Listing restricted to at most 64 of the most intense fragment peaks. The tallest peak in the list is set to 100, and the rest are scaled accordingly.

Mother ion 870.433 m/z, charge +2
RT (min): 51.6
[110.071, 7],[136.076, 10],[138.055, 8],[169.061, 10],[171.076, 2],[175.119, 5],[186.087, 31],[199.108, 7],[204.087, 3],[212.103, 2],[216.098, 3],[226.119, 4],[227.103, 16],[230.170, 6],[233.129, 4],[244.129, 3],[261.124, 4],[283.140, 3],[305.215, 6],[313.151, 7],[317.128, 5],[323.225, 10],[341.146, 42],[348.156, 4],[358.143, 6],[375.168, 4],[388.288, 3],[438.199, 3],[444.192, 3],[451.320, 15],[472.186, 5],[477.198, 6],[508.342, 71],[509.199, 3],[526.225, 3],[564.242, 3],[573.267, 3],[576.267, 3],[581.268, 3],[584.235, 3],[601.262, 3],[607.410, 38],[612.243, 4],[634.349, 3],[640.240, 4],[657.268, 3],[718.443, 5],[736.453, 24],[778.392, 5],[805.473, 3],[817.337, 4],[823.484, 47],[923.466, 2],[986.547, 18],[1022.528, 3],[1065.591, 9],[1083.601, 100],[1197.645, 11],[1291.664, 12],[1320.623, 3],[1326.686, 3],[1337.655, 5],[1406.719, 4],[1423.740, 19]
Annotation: 451.32 is y1+ +K[+304.2071]; 508.34 is y2+ +G; 607.41 is y3+ +V; 736.45 is y4+ +E; 823.48 is y5+ +S; 986.55 is y6+ +Y; 1083.60 is y7+ +P; 1197.65 is y8+ +N; 1326.69 is y9+ +E; 1423.74 is y10+ +P; 186.09 is b2+ +GQ; 317.13 is b3+ +M; 657.27 is b6+ +PEN; 718.44 is y4-H2O+; 805.47 is y5-H2O+; 1065.59 is y7-H2O+; 1406.72 is y10-NH3+; 169.06 is b2-NH3+; 640.24 is b6-NH3+; 199.11 is int(PE-CO); 212.10 is int(NP); 227.10 is int(PE); 233.13 is int(PY-CO); 261.12 is int(PY); 341.15 is int(PEN); 348.16 is int(PYS); 358.14 is int(MPE); 375.17 is int(NPY); 438.20 is int(PENP); 472.19 is int(MPEN); 477.20 is int(PYSE); 576.27 is int(PYSEV); 601.26 is int(PENPY); 136.08 is Imm-Y; 305.22 is intact tag
Best candidate: GQMPENPYSEVGK[+304.2071] - 0.99
Modified residues: a TMTpro tag on K13
Formula: C69[13C]7H119N17[15N]2O25S
Calculated monoisotopic mass: 1738.8521 Da
Matched intensity: 81%
Bond coverage: 11 of 12
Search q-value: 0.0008
Observed mass: 1738.851 Da

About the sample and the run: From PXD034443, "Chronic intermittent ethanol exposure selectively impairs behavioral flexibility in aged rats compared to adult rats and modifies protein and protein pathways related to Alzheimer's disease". The sample derives from Rattus norvegicus. Sample details: material: hippocampus; time: young adult (8 weeks old at start); tmt mix: ethanol gavage and water gavage rats; fraction: 11. Peptides were generated by digestion with trypsin. What were the spectra measured on? Q Exactive HF.